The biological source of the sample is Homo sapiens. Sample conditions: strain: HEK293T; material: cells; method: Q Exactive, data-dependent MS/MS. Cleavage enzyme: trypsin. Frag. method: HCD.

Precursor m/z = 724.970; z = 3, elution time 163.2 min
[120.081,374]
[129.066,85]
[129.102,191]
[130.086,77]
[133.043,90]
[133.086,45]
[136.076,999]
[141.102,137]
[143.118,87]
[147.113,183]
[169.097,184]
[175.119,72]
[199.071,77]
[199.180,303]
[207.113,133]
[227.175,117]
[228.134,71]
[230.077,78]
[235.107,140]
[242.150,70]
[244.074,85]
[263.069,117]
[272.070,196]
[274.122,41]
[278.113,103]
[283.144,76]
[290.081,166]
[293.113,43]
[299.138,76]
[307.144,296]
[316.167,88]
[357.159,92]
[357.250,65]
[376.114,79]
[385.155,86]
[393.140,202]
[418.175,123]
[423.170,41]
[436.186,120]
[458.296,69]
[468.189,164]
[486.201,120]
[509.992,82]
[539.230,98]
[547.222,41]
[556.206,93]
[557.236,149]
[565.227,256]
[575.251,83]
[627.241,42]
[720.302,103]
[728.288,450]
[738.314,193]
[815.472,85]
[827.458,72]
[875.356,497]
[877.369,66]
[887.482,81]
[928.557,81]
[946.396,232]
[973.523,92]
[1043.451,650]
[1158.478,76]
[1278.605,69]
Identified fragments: {"147.113": "y1 +K", "307.144": "y2 +C[Carbamidomethyl]", "436.186": "y3 +E", "565.227": "y4 +E", "728.288": "y5 +Y", "875.356": "y6 +F", "946.396": "y7 +A", "1043.451": "y8 +P", "1158.478": "y9 +D", "290.081": "b2 +EC[Carbamidomethyl]", "575.251": "b5 +LTA", "738.314": "b6 +Y", "129.102": "y1-H2O", "130.086": "y1-NH3", "418.175": "y3-H2O", "547.222": "y4-H2O", "272.070": "b2-H2O", "385.155": "b3-H2O", "486.201": "b4-H2O", "557.236": "b5-H2O", "720.302": "b6-H2O", "141.102": "int PA-CO", "169.097": "int PA", "207.113": "int AY-CO", "230.077": "int ND", "235.107": "int AY", "274.122": "int C[Carbamidomethyl]L", "278.113": "int YN", "293.113": "int YE", "316.167": "int PAF", "393.140": "int YND", "556.206": "int YYND", "120.081": "imm. F", "133.043": "imm. C(cam)", "136.076": "imm. Y"}
Best match: EC[Carbamidomethyl]LTAYYNDPAFYEEC[Carbamidomethyl]K (prob. 99%)
Modified residues: carbamidomethylation on C2 and carbamidomethylation on C16; Formula: C96H133N21O33S2; Calculated monoisotopic mass: 2171.8816 Da; Share of listed intensity explained: 73%; Bonds covered: 12 of 16; Organism: Homo sapiens; Precursor neutral mass: 2171.888 Da; Stretches of unproven order: E1-C2, L3-A5, Y7-N8